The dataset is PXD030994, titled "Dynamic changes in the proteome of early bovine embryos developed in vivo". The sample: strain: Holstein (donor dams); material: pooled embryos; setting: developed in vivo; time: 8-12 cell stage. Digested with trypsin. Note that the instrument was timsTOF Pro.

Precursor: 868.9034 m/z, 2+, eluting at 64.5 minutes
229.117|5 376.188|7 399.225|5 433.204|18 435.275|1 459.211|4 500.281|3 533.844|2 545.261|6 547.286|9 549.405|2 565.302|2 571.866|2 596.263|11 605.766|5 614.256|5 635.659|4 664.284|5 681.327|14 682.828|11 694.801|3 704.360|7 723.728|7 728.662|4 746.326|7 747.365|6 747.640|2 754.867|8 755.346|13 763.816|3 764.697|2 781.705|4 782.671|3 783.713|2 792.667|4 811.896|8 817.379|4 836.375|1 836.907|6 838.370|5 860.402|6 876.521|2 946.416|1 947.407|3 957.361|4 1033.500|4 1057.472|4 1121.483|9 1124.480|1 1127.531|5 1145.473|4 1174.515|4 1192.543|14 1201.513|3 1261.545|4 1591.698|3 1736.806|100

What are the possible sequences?
DLFGLASSEHDLSM[Oxidation]AK
Conf.: firm, 99%

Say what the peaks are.
565.302 (y5); 817.379 (y7); 946.416 (y8); 596.263 (y11^2); 681.327 (y13^2); 754.867 (y14^2); 229.117 (b2); 376.188 (b3); 433.204 (b4); 704.360 (b7); 547.286 (y5-H2O); 1127.531 (y11-CH4SO); 1174.515 (y11-NH3); 836.907 (precursor-CH4SO^2); 860.402 (precursor-NH3^2); 1736.806 (precursor)

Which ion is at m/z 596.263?
The peak at m/z 596.263 belongs to y11^2, i.e. the last 11 residues (ASSEHDLSMAK), charge 2+.